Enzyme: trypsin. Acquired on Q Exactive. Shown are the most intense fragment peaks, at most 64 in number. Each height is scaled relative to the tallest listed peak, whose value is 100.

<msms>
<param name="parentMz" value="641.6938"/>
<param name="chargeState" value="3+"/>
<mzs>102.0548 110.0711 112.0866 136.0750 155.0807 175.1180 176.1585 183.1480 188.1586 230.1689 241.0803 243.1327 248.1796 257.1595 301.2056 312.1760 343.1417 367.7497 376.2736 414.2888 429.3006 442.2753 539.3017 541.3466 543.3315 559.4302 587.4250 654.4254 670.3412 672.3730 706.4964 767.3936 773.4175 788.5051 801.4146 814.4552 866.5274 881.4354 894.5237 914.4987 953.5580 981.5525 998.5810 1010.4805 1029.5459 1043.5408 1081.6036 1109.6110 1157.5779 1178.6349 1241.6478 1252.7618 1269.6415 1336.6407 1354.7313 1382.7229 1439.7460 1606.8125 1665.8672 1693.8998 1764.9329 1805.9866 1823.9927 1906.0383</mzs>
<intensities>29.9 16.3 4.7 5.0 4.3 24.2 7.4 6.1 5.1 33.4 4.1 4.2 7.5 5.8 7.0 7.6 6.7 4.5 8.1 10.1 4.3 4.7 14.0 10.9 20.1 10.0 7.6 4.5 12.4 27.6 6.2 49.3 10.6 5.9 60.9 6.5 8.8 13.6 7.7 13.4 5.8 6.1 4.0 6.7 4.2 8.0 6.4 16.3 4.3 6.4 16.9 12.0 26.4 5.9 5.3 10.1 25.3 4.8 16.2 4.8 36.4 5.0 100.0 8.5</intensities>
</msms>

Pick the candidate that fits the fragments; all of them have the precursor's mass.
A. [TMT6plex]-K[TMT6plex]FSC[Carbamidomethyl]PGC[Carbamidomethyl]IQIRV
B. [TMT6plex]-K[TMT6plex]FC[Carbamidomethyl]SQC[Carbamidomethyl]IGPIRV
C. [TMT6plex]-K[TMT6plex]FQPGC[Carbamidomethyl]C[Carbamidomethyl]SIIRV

B
b and y ions matched to peaks: 5 for A, 14 for B and 4 for C.

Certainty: very strong, 99%
Fragment annotation: 112.0866 (imm R-17); 230.1689 (intact tag); 257.1595 (y2-17); 367.7497 (b2^2+); 541.3466 (y5); 559.4302 (a1); 587.4250 (b1); 654.4254 (y6); 706.4964 (a2); 814.4552 (y7); 866.5274 (a3); 894.5237 (b3); 953.5580 (a4); 981.5525 (b4); 1029.5459 (y9); 1109.6110 (b5); 1241.6478 (a6); 1269.6415 (b6); 1336.6407 (y11); 1354.7313 (a7); 1382.7229 (b7); 1439.7460 (b8); 1805.9866 (b11)